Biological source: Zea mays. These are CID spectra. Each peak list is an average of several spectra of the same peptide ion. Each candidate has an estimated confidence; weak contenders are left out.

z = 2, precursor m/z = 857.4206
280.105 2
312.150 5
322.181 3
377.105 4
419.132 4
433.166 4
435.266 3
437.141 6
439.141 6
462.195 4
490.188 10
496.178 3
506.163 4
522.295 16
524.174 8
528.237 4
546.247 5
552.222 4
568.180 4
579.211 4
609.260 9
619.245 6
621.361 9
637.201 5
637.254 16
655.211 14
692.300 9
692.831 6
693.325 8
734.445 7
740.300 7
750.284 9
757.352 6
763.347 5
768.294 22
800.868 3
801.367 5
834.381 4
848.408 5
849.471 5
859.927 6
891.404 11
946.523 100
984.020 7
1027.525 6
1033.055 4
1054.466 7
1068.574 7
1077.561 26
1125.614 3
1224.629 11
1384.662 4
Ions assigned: {"312.150": "b(3)-H2O", "322.181": "y(2)", "377.105": "internal SEC(cam)", "419.132": "internal EC(cam)F-H2O", "435.266": "y(3)", "437.141": "internal EC(cam)F", "439.141": "internal C(cam)FM", "462.195": "a(4)", "490.188": "b(4)", "522.295": "y(4)", "524.174": "internal SEC(cam)F", "568.180": "internal EC(cam)FM", "609.260": "a(5)", "619.245": "b(5)-H2O", "621.361": "y(5)", "637.254": "b(5)", "692.831": "y(11)(2+)", "693.325": "y(11)(2+) iso1", "734.445": "y(6)", "740.300": "a(6)", "750.284": "b(6)-H2O", "757.352": "y(12)(2+)", "768.294": "b(6)", "800.868": "y(13)(2+)", "801.367": "y(13)(2+) iso1", "848.408": "prec-H2O(2+)", "849.471": "y(7)", "946.523": "y(8)", "1077.561": "y(9)", "1224.629": "y(10)", "1384.662": "y(11)"}
Match: ISEC(cam)FMPDLVSLFR
How sure: 99%
Modifications: carbamidomethylation on C4
Explained intensity: 74%
Bond coverage: 12 of 13
Residues the ladder does not order: F13-R14